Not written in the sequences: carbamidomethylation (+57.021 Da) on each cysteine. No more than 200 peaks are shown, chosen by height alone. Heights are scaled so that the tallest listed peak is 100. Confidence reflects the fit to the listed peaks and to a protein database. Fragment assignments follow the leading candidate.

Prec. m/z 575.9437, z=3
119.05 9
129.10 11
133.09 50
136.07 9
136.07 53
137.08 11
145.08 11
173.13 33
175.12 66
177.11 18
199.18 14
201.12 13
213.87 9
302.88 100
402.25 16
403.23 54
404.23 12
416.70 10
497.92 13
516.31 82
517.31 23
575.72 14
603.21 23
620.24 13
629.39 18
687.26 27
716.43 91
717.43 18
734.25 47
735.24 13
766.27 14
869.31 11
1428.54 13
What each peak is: y1 +R = 175.12, y3 +LN[Deamidated] = 403.23, y4 +I = 516.31, y5 +L = 629.39, y6 +S = 716.43, b6 = 734.25, internal-LS-CO = 173.13, internal-LS = 201.12, internal-PCTED = 603.21, internal-PCTEDY = 766.27, immonium Y = 136.07, immonium Y iso1 = 137.08, y3 iso1 = 404.23, y4 iso1 = 517.31, y6 iso1 = 717.43
Top candidate: MPCTEDYLSLILN[Deamidated]R
Conf.: probable, 85%
Molecular formula: C74H120N18O25S2 | Precursor mass error: -1.2 ppm | Matched intensity: 61% | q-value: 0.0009

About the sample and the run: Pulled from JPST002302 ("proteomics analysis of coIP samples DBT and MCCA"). Sample species: Mus musculus. Sample details: genotype: wild type; treatment: anti-DBT antibody pull-down. Cleavage enzyme: trypsin. Spectra from Q Exactive, fragmentation method HCD.